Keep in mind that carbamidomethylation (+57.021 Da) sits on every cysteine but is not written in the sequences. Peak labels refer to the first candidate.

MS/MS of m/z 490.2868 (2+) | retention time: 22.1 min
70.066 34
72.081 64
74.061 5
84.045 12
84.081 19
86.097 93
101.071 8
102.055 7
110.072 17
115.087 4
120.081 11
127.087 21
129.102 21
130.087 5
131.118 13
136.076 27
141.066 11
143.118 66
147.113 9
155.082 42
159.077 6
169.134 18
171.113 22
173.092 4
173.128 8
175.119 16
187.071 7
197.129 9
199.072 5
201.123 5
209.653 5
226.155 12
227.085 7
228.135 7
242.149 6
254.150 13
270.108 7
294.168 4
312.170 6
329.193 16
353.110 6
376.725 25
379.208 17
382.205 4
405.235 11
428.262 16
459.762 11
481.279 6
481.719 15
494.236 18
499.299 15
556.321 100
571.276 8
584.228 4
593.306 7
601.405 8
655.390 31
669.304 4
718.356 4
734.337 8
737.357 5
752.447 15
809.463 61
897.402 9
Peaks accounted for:
175.119,y1 +R
329.193,y3 +GP
428.262,y4 +V
499.299,y5 +A
556.321,y6 +G
655.390,y7 +V
752.447,y8 +P
376.725,y8++
809.463,y9 +G
405.235,y9++
171.113,b2 +AV
228.135,b3 +G
481.279,b6 +PVG
312.170,y3-NH3
143.118,a2
127.087,int. GP-CO
155.082,int. GP
169.134,int. PV-CO
197.129,int. PV
254.150,int. VGP
70.066,immonium P
72.081,immonium V
Possible identities: {"AVGPVGAVGPR": "confident"}
Elemental formula: C43H74N14O12
Theoretical neutral mass: 978.5611 Da
Error: -2.1 ppm
Intensity explained: 57%
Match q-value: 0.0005
Specificity: one end was not made by the enzyme

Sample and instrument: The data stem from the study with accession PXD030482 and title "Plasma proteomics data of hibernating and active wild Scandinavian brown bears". Organism of origin: Ursus arctos arctos. Cleaved with trypsin. Note that the data were acquired on Q Exactive HF with HCD fragmentation.